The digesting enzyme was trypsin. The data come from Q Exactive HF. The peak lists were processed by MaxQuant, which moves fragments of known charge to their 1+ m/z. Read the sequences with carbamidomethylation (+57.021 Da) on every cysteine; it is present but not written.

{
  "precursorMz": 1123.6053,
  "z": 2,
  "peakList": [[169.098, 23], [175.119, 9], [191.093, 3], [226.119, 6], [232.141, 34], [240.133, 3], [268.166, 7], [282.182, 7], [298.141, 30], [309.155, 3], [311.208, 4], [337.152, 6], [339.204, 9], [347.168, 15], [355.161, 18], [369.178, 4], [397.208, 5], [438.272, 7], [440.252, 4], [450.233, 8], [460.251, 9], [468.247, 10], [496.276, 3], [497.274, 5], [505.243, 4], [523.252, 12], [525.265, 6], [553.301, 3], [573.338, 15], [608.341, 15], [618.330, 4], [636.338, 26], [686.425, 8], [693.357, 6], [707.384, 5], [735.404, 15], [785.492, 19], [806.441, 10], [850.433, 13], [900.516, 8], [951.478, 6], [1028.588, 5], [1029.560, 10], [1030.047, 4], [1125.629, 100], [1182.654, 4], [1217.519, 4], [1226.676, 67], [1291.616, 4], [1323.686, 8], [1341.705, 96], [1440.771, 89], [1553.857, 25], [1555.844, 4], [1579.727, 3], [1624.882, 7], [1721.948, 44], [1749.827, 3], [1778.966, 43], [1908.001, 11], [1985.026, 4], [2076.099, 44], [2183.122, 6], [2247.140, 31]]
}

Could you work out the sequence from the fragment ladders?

The neutral mass of the precursor (m/z 1123.6053, 2+) is 2245.196 Da.

y series, read from the C-terminus, beginning at water plus a proton (19.018):
y1 175.119: +156.101 = R
y2 232.141: +57.022 = G
y3 347.168: +115.027 = D
y4 460.251: +113.083 = L/I
y5 573.338: +113.087 = L/I
y6 686.425: +113.087 = L/I
y7 785.492: +99.067 = V
y8 900.516: +115.024 = D
y 1125.629: +225.113 = possibly P + Q
y 1226.676: +101.047 = T
y 1341.705: +115.029 = D
y 1440.771: +99.066 = V
y 1553.857: +113.086 = L/I
y 1624.882: +71.025 = A
y 1721.948: +97.066 = P
y 1778.966: +57.018 = G
y 1908.001: +129.035 = E
y 2076.099: +168.098 = possibly A + P
Last y ion to whole peptide (MH+): 170.10 = possibly A + V, or G + L/I

b series, read from the N-terminus, starting from a proton (1.007):
b 268.166: +267.159 = a gap (residues unknown)
b 339.204: +71.038 = A
b 468.247: +129.043 = E
b 525.265: +57.018 = G
b 693.357: +168.092 = possibly A + P
b 806.441: +113.084 = L/I

The complement of y 2076.099 lies 97.05 from b 268.166: P

Sequence with mass gaps: [gap 170.10]PAEGPALVDT[gap 225.113]DVLLLDGR. Each L may be isoleucine.

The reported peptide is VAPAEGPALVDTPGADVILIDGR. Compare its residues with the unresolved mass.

Gap 170.10 -> VA (170.106)
Gap 225.113 -> PGA (225.111)
Peptide mass: 2245.195 Da (calculated).

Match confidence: secure
Peaks accounted for: 175.119: y1, 232.141: y2, 347.168: y3, 460.251: y4, 573.338: y5, 686.425: y6, 785.492: y7, 900.516: y8, 1125.629: y11, 1226.676: y12, 1341.705: y13, 1440.771: y14, 1553.857: y15, 1624.882: y16, 1721.948: y17, 1778.966: y18, 1908.001: y19, 2076.099: y21, 268.166: b3, 339.204: b4, 468.247: b5, 525.265: b6, 693.357: b8, 806.441: b9, 1323.686: y13-H2O, 1030.047: y21-NH3²⁺, 450.233: b5-H2O, 311.208: a4, 440.252: a5, 497.274: a6, 169.098: internal AP, 226.119: internal GPA, 240.133: internal APA, 282.182: internal PAL, 298.141: internal PAE, 355.161: internal PAEG, 369.178: internal APAE, 496.276: internal PALVD, 523.252: internal PAEGPA, 553.301: internal PGADVI